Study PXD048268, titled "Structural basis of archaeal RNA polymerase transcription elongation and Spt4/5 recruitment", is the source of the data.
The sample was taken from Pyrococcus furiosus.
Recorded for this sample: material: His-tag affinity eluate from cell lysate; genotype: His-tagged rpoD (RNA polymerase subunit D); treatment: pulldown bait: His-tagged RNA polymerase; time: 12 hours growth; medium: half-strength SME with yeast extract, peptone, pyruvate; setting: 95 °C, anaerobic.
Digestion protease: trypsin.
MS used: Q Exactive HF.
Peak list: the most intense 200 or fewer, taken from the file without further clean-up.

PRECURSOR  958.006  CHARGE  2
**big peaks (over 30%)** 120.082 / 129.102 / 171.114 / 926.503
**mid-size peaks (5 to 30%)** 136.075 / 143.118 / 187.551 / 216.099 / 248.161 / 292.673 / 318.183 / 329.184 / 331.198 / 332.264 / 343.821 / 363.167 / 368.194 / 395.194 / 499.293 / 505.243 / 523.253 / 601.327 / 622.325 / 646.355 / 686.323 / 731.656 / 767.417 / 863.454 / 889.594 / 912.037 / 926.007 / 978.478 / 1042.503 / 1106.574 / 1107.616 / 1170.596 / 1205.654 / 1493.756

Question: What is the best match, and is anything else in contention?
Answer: VAFSQLVKDIQYQM(ox)TK (confidence 0.99)

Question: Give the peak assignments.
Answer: imm(F) 120.082, y1-H2O 129.102, imm(Y) 136.075, a2 143.118, b2 171.114, int(SQ) 216.099, y2 248.161, b3 318.183, int(SQL) 329.184, y3-CH4SO 331.198, int(FSQ) 363.167, y3 395.194, y4-H2O 505.243, y4 523.253, y5-CH4SO 622.325, b6 646.355, y5 686.323, prec-CH4SO++ 926.007, y8 1042.503, y9 1170.596, y10-CH4SO 1205.654, y12-NH3 1493.756